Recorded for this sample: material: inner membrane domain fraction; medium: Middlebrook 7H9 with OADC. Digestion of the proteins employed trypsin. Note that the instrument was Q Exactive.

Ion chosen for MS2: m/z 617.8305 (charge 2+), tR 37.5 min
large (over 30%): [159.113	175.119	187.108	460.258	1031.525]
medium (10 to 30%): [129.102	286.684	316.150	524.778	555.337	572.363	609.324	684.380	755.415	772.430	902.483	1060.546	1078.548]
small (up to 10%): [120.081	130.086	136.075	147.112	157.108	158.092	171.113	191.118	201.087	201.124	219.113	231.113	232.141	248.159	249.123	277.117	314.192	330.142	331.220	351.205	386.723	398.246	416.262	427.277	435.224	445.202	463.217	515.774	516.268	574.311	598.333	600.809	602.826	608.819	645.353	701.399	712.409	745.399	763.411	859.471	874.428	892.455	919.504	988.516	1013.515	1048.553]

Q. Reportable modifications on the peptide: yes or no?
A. Nope.

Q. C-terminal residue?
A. Arginine (R)

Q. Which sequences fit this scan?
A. SVEFAEQIRR - high

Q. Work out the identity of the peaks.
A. 120.081 is imm. F; 157.108 is y1-H2O; 158.092 is y1-NH3; 159.113 is a2; 175.119 is y1; 187.108 is b2; 191.118 is internal FA-CO; 201.087 is internal AE; 219.113 is internal FA; 249.123 is internal EF-CO; 277.117 is internal EF; 314.192 is y2-NH3; 316.150 is b3; 331.220 is y2; 351.205 is y5^2+; 386.723 is y6^2+; 398.246 is internal QIR; 427.277 is y3-NH3; 435.224 is a4; 445.202 is b4-H2O; 460.258 is y7^2+; 463.217 is b4; 515.774 is y8-H2O^2+; 516.268 is y8-NH3^2+; 524.778 is y8^2+; 555.337 is y4-NH3; 572.363 is y4; 574.311 is y9^2+; 608.819 is p-H2O^2+; 609.324 is p-NH3^2+; 684.380 is y5-NH3; 701.399 is y5; 755.415 is y6-NH3; 772.430 is y6; 902.483 is y7-NH3; 919.504 is y7; 1031.525 is y8-NH3; 1048.553 is y8; 1060.546 is b9